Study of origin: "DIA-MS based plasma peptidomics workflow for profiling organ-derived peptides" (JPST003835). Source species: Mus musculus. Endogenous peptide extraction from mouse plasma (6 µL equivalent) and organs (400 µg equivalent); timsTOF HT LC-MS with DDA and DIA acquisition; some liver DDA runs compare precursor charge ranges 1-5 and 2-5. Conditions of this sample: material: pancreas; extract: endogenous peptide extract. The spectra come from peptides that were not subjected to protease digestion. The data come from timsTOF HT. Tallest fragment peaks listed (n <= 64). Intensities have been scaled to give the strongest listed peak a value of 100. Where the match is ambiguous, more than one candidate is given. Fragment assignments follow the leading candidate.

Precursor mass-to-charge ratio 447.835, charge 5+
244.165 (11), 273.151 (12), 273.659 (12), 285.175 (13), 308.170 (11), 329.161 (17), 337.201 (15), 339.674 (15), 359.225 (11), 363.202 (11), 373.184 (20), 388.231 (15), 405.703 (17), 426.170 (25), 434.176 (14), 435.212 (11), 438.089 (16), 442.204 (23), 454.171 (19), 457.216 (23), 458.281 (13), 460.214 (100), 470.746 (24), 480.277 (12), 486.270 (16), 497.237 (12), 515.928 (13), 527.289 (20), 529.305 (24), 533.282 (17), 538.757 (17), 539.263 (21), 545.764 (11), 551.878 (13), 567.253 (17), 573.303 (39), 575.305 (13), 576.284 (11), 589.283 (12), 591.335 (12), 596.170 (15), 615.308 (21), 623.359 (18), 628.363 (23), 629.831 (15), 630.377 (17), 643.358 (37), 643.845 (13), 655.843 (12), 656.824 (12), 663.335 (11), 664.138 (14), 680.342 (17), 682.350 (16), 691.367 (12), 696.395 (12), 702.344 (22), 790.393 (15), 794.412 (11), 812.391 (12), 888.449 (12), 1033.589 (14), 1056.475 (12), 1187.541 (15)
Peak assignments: 244.165 (y2 +PK), 405.703 (y8^2), 643.358 (y12^2), 460.214 (b4), 573.303 (b5 +L), 702.344 (b6 +E), 656.824 (b11^2), 591.335 (y6-NH3), 442.204 (b4-H2O), 308.170 (int. GHL), 363.202 (int. FSK), 373.184 (int. TRD), 486.270 (int. TRDL)
ID: STRDLETFSKFLDSGGHLPK - 0.90
Mods: none; Explained intensity: 30%; Bonds covered: 7 of 19; Species: Mus musculus